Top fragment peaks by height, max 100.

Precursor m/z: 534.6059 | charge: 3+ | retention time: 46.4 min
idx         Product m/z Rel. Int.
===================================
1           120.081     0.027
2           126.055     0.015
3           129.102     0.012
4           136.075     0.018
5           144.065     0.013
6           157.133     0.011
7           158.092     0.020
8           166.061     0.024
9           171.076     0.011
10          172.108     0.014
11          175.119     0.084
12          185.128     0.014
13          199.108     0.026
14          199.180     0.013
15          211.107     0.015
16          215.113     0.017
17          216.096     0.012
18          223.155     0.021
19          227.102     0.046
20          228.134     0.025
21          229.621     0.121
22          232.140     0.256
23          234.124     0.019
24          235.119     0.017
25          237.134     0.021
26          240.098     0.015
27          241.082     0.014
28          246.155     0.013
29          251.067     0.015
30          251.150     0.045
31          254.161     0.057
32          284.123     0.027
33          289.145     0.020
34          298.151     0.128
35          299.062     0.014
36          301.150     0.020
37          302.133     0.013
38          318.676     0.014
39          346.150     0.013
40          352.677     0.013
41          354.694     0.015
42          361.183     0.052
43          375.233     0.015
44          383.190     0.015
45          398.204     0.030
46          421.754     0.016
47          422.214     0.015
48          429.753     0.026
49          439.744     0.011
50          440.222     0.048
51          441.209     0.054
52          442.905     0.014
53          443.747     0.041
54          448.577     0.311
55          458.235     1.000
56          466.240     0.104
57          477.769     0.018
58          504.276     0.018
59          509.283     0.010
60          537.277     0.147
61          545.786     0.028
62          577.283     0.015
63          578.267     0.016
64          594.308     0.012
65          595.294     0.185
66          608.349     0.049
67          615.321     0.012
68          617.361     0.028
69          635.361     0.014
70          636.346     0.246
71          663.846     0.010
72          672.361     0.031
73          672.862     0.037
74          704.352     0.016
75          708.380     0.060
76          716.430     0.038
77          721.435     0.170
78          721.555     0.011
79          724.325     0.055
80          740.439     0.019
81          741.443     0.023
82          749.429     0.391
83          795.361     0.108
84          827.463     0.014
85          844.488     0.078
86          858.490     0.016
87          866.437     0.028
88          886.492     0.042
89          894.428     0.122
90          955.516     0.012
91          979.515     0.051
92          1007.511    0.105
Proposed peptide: [Acetyl]-TDPRPDAVLHPEGR
Confidence: very high
Formula: C68H108N22O23
Theoretical neutral mass: 1600.7958 Da
Mass error: +0.1 ppm
Share of listed intensity explained: 71%
Species: Salpingoeca rosetta
Stretches of unproven order: P3-R4, P5-D6
Peak annotations: 458.235 [y4], 448.577 [y12+++], 232.140 [y2], 636.346 [internal PRPDAV], 595.294 [y5], 537.277 [y10-NH3++], 298.151 [y5++], 894.428 [b8], 229.621 [y4++], 795.361 [b7], 1007.511 [b9], 466.240 [internal DPRP], 175.119 [y1], 708.380 [y6], 254.161 [internal PR], 724.325 [b6], 441.209 [y4-NH3], 361.183 [y3], 979.515 [a9], 440.222 [y4-H2O], 227.102 [internal PE], 251.150 [internal LH], 672.862 [y12++ M+1], 672.361 [y12++], 545.786 [y10++], 866.437 [a8], 284.123 [internal PDA], 199.108 [internal PE-CO], 223.155 [internal LH-CO], 289.145 [y5-H2O++], 158.092 [y1-NH3], 235.119 [internal HP], 215.113 [y2-NH3], 578.267 [y5-NH3], 577.283 [y5-H2O], 354.694 [y6++], 383.190 [internal PDAV], 241.082 [b2-H2O], 144.065 [b1], 615.321 [y11-NH3++], 439.744 [y8++], 663.846 [y12-NH3++]

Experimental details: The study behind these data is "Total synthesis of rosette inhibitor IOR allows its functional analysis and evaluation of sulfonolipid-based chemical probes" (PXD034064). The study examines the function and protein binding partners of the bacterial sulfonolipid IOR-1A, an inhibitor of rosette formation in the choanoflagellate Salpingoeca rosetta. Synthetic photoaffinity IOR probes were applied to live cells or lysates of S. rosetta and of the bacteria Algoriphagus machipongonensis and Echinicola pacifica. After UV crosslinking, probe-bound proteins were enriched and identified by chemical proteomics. The peptides come from proteins digested with trypsin.